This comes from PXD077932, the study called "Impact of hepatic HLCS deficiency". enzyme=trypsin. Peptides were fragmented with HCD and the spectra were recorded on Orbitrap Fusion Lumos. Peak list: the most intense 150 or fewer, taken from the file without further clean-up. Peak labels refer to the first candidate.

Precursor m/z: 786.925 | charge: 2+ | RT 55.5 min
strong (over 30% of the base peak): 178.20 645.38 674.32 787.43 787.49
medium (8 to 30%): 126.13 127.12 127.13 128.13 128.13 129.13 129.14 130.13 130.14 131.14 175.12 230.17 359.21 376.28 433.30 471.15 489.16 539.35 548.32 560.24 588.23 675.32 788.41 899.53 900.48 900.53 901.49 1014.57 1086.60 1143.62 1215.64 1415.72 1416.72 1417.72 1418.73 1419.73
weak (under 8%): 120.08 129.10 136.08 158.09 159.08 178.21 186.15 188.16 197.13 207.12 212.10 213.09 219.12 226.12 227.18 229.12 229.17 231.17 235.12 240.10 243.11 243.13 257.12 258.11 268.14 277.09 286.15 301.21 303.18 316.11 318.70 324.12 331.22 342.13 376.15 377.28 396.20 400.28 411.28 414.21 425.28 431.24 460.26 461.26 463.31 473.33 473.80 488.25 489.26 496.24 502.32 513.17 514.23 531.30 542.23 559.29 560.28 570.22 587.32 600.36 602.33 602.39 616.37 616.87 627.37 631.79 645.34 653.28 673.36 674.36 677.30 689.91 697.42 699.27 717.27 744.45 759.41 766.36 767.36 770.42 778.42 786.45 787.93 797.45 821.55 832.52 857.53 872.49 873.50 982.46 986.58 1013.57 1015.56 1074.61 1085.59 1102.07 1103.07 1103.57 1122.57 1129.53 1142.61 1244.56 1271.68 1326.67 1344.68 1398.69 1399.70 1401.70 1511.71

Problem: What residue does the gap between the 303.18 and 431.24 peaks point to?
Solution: The gap amounts to 128.06; the matching residue is glutamine (Q) at residue mass 128.06.

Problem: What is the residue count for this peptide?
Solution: Residue count: 11.

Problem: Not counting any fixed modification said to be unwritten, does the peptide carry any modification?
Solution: Yes. Mods: a TMT 6/10/11-plex tag on the N-terminus.

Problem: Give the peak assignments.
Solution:
ion	m/z
y1+	175.12
y2+	303.18
y3+	431.24
y4+	560.28
y5+	673.36
y7+	899.53
y9+	1085.59
b1+	359.21
b2+	488.25
b3+	559.29
b4+	674.32
b6+	900.48
b7+	1013.57
b8+	1142.61
y1-NH3+	158.09
y2-NH3+	286.15
y3-NH3+	414.21
a1+	331.22
a2+	460.26
a3+	531.30
a6+	872.49
int. EAD	316.11
tag ion	230.17
reporter ion	126.13
reporter ion	127.12
reporter ion	127.13
reporter ion	128.13
reporter ion	128.13
reporter ion	129.13
reporter ion	129.14
reporter ion	130.13
reporter ion	130.14
reporter ion	131.14
tag ion isotope	231.17
a2+ isotope	461.26
b2+ isotope	489.26
b4+ isotope	675.32
a6+ isotope	873.50

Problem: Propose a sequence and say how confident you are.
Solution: (+229.16)-EEADLLLEQQR, probability 99%
Likely interfering peptide: (+229.16)-AVRPPVPAVDFTNTQEAYR (3+, m/z 787.42): b2+ 400.28, y6+ 767.36, y8+ 982.46, y9+ 1129.53, y10+ 1244.56, y13+ 1511.71